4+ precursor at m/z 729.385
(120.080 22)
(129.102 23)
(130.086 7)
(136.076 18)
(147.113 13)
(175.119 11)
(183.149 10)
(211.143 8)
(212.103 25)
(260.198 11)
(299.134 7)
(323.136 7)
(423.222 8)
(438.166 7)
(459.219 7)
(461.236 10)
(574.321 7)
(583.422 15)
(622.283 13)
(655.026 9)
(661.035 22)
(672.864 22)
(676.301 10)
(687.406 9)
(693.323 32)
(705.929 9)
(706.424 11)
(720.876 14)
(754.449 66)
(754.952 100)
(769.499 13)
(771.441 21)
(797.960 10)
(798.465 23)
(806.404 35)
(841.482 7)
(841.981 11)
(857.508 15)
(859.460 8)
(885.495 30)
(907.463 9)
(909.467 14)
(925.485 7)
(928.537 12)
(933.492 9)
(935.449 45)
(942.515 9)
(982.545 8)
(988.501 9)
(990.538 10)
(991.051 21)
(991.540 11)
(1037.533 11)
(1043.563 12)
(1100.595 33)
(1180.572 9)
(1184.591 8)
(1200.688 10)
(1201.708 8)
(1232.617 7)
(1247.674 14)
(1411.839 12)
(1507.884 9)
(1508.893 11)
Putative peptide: KTDNYAIEPNSSSPPIDTSKWPLLLK, probability 99%
Formula: C132H208N32O42
Calculated mass: 2913.5124 Da
Matched intensity: 51%
Cleavages seen: 14 of 25
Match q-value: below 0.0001
Protein match: rRNA pseudouridine synthase (TGME49_214210, A0A125YRK1)
Protein positions: 24-49
Species: Toxoplasma gondii
Precursor neutral mass: 2913.511 Da
Order not fixed by the main ion series: K1-N4, P9-S11, P15-I16, D17-K20, P22-L24
Labelled peaks: y1 +K 147.113; y2 +L 260.198; y5 +PLL 583.422; y6 +W 769.499; y10 1200.688; y12^2 +PI 705.929; y13 +P 1507.884; y13^2 754.449; y14^2 +S 797.960; y15^2 +S 841.482; y18^2 +PNS 990.538; b4 459.219; b5 +Y 622.283; b6 +A 693.323; b7 +I 806.404; b8 +E 935.449; y1-H2O 129.102; y1-NH3 130.086; y17-NH3^2 933.492; b6-NH3 676.301; int. PNS 299.134; int. PPID 423.222; Imm-Y 136.076; y12^2 isotope 706.424; y13^2 isotope 754.952; y15^2 isotope 841.981; y13 isotope 1508.893

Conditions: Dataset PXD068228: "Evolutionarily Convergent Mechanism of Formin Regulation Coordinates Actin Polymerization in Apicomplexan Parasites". Species of origin: Toxoplasma gondii ME49. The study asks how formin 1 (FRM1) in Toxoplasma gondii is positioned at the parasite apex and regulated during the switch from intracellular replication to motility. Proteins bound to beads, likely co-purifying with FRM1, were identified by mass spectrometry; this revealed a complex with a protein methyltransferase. Enzyme: trypsin. MS instrument: Orbitrap Eclipse.